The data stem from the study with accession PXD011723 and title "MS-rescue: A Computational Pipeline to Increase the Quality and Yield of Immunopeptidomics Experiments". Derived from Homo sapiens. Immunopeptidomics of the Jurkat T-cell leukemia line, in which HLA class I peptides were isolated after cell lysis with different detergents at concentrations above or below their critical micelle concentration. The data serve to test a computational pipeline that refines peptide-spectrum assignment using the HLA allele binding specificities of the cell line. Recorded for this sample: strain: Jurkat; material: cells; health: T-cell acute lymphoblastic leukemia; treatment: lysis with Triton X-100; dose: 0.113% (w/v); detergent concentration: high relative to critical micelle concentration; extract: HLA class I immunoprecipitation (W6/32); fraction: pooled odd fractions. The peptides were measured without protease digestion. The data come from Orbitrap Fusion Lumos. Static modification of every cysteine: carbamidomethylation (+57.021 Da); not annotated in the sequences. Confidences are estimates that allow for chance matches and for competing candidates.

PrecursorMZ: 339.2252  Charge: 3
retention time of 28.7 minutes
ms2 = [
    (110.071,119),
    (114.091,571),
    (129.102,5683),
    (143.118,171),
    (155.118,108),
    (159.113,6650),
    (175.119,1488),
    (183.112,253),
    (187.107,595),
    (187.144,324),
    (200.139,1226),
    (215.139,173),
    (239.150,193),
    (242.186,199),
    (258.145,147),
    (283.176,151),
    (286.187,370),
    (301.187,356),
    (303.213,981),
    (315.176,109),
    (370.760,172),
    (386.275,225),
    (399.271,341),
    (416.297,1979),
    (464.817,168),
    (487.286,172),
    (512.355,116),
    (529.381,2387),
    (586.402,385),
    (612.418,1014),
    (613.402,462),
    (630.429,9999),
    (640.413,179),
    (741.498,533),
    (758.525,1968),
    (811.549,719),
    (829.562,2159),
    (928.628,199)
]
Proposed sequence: SVAKTILKR
Est. probability: 0.99
Modifications: none
Formula: C45H86N14O12
Calculated monoisotopic mass: 1014.6550 Da
Share of listed intensity explained: 81%
Annotated peaks:
- 175.119: y1
- 303.213: y2
- 416.297: y3
- 529.381: y4
- 630.429: y5
- 758.525: y6
- 829.562: y7
- 928.628: y8
- 464.817: y8²⁺
- 187.107: b2
- 258.145: b3
- 487.286: b5
- 286.187: y2-NH3
- 399.271: y3-NH3
- 200.139: y3-NH3²⁺
- 512.355: y4-NH3
- 612.418: y5-H2O
- 613.402: y5-NH3
- 741.498: y6-NH3
- 370.760: y6-H2O²⁺
- 811.549: y7-H2O
- 159.113: a2
- 187.144: int TI-CO
- 215.139: int TI
- 242.186: int LK
- 283.176: int AKT-H2O
- 301.187: int AKT